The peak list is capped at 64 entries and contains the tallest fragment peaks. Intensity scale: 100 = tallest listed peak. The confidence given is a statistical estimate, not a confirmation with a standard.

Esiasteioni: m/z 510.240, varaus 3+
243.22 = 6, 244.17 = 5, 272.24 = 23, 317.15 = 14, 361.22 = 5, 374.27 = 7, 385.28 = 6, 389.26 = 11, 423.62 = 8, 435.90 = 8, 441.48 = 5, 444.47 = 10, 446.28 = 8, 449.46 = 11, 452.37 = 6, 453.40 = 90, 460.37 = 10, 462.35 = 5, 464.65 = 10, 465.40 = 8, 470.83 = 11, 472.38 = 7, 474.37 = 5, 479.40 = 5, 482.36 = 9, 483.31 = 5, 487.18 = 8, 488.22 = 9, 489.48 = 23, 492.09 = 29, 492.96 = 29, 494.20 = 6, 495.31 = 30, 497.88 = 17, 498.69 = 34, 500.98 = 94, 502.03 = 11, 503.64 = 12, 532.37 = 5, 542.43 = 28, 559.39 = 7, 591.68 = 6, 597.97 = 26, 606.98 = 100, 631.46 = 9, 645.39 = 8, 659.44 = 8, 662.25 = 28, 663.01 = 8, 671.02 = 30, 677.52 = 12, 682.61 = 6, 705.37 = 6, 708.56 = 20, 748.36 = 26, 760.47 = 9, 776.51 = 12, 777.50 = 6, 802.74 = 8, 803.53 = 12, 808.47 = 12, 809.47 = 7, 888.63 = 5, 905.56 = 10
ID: (+57.02)-MQEVSHEEIVDR [leaning]; M(+57.02)QEVSHEEIVDR [doubtful]
The site of the modification is ambiguous.
Protein match: Putative phosphoesterase YjcG (yjcG, O31629) | Measured neutral mass: 1527.698 Da
Marked peaks, assuming the first: y3 (389.26); y5 (631.46); y6 (760.47); y7^2 (449.46); y9^2 (542.43); y10^2 (606.98); y11^2 (671.02); b2 (317.15); b3 (446.28); b6^2 (385.28); y2-H2O (272.24)

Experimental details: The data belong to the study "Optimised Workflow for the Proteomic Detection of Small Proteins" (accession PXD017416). Sampled organism(s): Bacillus subtilis subsp. subtilis str. 168. Cells sonicated; optional small-protein enrichment on 8.5 nm pore styrene-divinylbenzene resin; TCEP/iodoacetamide; digestion with trypsin, Lys-C or Arg-C (RapiGest in main experiment); C18 tips; nanoLC C18 20 cm; top20 CID on Orbitrap Elite or top10 HCD on Q Exactive. The sample: strain: 168 trp+; material: cells; extract: trypsin digest; method: LTQ Orbitrap Elite, CID. The proteins had been digested by trypsin. Acquired with CID fragmentation. MS2 resolution: low (0.5 m/z tolerance).